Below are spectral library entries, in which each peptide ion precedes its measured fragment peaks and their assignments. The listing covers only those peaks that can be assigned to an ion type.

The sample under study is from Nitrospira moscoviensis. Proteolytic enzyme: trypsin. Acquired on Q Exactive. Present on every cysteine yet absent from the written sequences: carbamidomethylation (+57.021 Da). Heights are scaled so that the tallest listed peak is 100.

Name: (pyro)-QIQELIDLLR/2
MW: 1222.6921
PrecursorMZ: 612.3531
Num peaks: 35
86.10 47 Imm-L/I
101.07 80 Imm-Q
158.09 6 y1-NH3
175.12 54 y1
197.13 57 a2
199.18 7 int(LI-CO)
207.11 4 b2-H2O
225.12 30 b2
227.17 4 int(LI)
229.12 10 int(ID)
240.10 26 int(QE-H2O)
242.15 10 int(IQ)
243.13 5 int(EL)
258.11 73 int(QE)
271.17 12 y2-NH3
288.20 21 y2
325.19 9 a3
342.20 12 int(LID)
353.18 100 b3
371.19 7 int(IQE)
384.26 5 y3-NH3
401.29 62 y3
454.23 4 a4
455.28 4 int(LIDL)
471.24 4 int(ELID)
482.22 57 b4
491.29 18 y8-H2O^2+
499.28 4 y4-NH3
516.31 91 y4
595.31 5 b5
629.39 95 y5
742.48 52 y6
853.51 11 y7-H2O
854.50 6 y7-NH3
871.52 44 y7
Probability correct: 99%

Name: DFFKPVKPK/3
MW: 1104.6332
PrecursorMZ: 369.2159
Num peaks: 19
84.08 33 Imm-K-NH3
88.04 14 a1
101.11 2 Imm-K
120.08 47 Imm-F
129.10 100 y1-H2O
130.09 2 y1-NH3
147.11 4 y1
226.15 9 y2-H2O
235.11 38 a2
244.16 15 y2
263.10 2 b2
284.69 6 y5^2+
325.22 10 int(KPV)
330.87 1 y8^3+
348.74 2 y6^2+
354.25 2 y3-H2O
372.26 5 y3
471.33 2 y4
568.38 21 y5
Probability correct: 99%

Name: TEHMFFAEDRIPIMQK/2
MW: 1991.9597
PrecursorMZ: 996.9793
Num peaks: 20
147.11 14 y1
211.14 8 int(IP)
258.14 13 y2-NH3
260.11 16 int(MQ)
269.11 19 int(HM)
275.17 13 y2
350.14 12 b3-H2O
368.15 100 b3
406.21 19 y3
471.20 10 a4
481.19 8 b4-H2O
499.20 22 b4
616.35 21 y5
646.26 9 b5
885.53 12 y7
1000.56 12 y8
1200.62 28 y10
1347.71 31 y11
1494.77 45 y12
1625.80 23 y13
Probability correct: 99%

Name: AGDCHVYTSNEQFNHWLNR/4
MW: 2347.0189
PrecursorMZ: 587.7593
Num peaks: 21
175.12 100 y1
289.16 60 y2
363.20 27 y5^2+
397.16 33 int(CHV)
402.24 87 y3
413.12 44 int(DCH)
470.15 54 int(GDCH)
485.24 22 y7-NH3^2+
493.75 28 y7^2+
549.27 49 y8-NH3^2+
612.25 25 a6
640.25 42 b6
679.32 26 y10^2+
714.32 29 y11-NH3^2+
725.38 61 y5
773.36 21 y12^2+
839.42 56 y6
846.38 31 y13-NH3^2+
895.91 21 y14-NH3^2+
986.49 68 y7
1114.55 24 y8
Probability correct: 99%

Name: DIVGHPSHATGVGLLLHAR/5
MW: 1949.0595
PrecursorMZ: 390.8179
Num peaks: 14
175.12 33 y1
192.11 18 y3^2+
201.12 100 a2
229.12 9 b2
246.16 22 y2
248.65 5 y4^2+
294.15 20 int(VGH)
305.19 9 y5^2+
366.18 10 y3-NH3
383.21 43 y3
476.94 8 y14^3+
496.30 52 y4
609.38 22 y5
779.48 21 y7
Probability correct: 99%